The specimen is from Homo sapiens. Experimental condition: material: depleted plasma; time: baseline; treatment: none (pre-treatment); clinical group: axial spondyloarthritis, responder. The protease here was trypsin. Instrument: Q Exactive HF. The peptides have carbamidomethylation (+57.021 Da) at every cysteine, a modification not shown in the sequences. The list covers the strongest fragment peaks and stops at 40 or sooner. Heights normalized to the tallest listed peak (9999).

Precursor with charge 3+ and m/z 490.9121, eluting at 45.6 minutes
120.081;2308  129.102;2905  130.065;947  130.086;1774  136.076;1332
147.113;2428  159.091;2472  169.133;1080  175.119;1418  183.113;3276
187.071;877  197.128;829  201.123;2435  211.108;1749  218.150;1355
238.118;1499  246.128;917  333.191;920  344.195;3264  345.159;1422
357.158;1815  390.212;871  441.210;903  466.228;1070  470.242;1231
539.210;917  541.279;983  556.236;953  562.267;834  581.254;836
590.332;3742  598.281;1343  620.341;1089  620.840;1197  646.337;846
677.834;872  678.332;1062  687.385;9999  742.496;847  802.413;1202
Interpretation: EVGPTNADPVCLAK
Probability: 0.90
Mass error: -2.7 ppm; Explained intensity: 62%; Bonds covered: 6 of 13; Taxon: Homo sapiens; Stretches of unproven order: E1-N6, V10-L12
Fragment assignments:
- 147.113: y1
- 218.150: y2
- 590.332: y5
- 687.385: y6
- 344.195: y6(2+)
- 802.413: y7
- 598.281: b6
- 129.102: y1-H2O
- 130.086: y1-NH3
- 211.108: b2-H2O
- 466.228: b5-H2O
- 581.254: b6-NH3
- 201.123: a2
- 169.133: internal PV-CO
- 187.071: internal AD
- 197.128: internal PV
- 345.159: internal CLA
- 357.158: internal PVC
- 470.242: internal PVCL
- 541.279: internal PVCLA